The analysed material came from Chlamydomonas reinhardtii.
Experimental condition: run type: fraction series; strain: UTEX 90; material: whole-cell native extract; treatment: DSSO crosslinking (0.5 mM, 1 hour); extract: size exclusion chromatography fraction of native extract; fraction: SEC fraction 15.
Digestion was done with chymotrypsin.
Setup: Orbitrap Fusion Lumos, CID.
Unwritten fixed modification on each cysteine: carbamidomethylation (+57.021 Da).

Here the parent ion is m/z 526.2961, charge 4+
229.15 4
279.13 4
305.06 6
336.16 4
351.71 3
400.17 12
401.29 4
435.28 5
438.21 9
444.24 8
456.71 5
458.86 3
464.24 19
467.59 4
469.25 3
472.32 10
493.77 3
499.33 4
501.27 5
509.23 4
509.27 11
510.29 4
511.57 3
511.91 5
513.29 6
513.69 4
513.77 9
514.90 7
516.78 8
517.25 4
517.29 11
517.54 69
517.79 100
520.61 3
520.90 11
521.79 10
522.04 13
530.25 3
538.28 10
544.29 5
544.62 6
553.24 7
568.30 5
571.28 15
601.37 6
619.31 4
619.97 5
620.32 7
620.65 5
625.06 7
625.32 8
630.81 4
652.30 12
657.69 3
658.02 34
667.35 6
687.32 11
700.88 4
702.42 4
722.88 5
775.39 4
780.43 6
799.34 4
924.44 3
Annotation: [(401.29, "y3 +IRL"), (472.32, "y4 +A"), (601.37, "y5 +E"), (702.42, "y6 +T"), (351.71, "y6^2"), (700.88, "b14^2"), (467.59, "b14^3"), (501.27, "b15^3 +T"), (544.29, "b16^3 +E"), (657.69, "b19^3 +AIR"), (510.29, "precursor-CH4SO^4"), (521.79, "precursor-H2O^4"), (522.04, "precursor-NH3^4"), (544.62, "b16^3 M+1")]
Candidate sequences:
- DTIVKVKGGGLM[Oxidation]GQTEAIRL (very likely)
Theoretical neutral mass: 2101.1565 Da
Explained intensity: 14%
Backbone bonds with an ion: 5 of 19
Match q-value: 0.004
Protein's organism: Chlamydomonas reinhardtii